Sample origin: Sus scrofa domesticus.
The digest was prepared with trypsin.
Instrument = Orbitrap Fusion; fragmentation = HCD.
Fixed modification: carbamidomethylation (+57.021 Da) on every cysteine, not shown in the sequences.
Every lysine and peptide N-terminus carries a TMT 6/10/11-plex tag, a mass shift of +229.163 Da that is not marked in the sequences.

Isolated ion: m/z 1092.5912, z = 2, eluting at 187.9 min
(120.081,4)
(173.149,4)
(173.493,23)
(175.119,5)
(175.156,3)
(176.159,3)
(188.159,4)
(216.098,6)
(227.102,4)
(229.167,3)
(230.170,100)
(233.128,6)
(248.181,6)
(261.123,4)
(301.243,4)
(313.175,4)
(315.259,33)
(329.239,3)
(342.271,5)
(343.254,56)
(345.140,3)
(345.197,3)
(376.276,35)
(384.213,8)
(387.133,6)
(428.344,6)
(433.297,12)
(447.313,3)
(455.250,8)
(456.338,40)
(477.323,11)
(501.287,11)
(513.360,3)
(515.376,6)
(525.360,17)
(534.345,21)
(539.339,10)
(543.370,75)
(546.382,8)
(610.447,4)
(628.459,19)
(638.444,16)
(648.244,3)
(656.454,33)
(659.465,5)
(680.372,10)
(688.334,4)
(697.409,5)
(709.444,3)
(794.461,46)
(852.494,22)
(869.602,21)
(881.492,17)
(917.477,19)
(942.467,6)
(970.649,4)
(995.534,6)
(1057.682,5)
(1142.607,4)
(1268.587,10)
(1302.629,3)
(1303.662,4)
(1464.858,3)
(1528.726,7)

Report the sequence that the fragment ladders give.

A neutral mass of 2183.168 Da follows from the precursor at m/z 1092.5912 with charge 2+.

y-ion series, C-terminus onward, starting at 19.018 (water plus a proton):
y1 376.276: +357.258 = K(+229.16)
y2 477.323: +101.047 = T
y3 534.345: +57.022 = G
y4 697.409: +163.064 = Y
y5 794.461: +97.052 = P
y6 881.492: +87.031 = S
y7 995.534: +114.042 = N
y8 1142.607: +147.073 = F
y9 1302.629: +160.022 = C(+57.02)
y11 1528.726: +226.097 = possibly E + P
Taking the last y ion from MH+ leaves 655.45 = a stretch of undetermined residues

b ions, from the N-terminus, starting at a proton (1.007):
b1 343.254: +342.247 = L/I with the terminal +229.16
b2 456.338: +113.084 = L/I
b3 543.370: +87.032 = S
b4 656.454: +113.084 = L/I

These singly charged ions give only part of the sequence: LLSL(226.097 Da)CFNSPYGTK. Read L as L or I.

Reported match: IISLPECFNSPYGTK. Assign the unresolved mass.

226.097 Da is PE, whose residues add up to 226.095.
Its calculated mass is 2183.170 Da, and the precursor gives 2183.168.

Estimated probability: 0.99
Fragment matches: y1 (376.276), y2 (477.323), y3 (534.345), y4 (697.409), y5 (794.461), y6 (881.492), y7 (995.534), y8 (1142.607), y9 (1302.629), y11 (1528.726), b1 (343.254), b2 (456.338), b3 (543.370), b4 (656.454), b3-H2O (525.360), b4-H2O (638.444), a1 (315.259), a2 (428.344), a3 (515.376), a4 (628.459), internal-PE (227.102), internal-PY-CO (233.128), internal-PY (261.123), internal-PEC (387.133), internal-PECFN (648.244), immonium F (120.081), tag ion (230.170)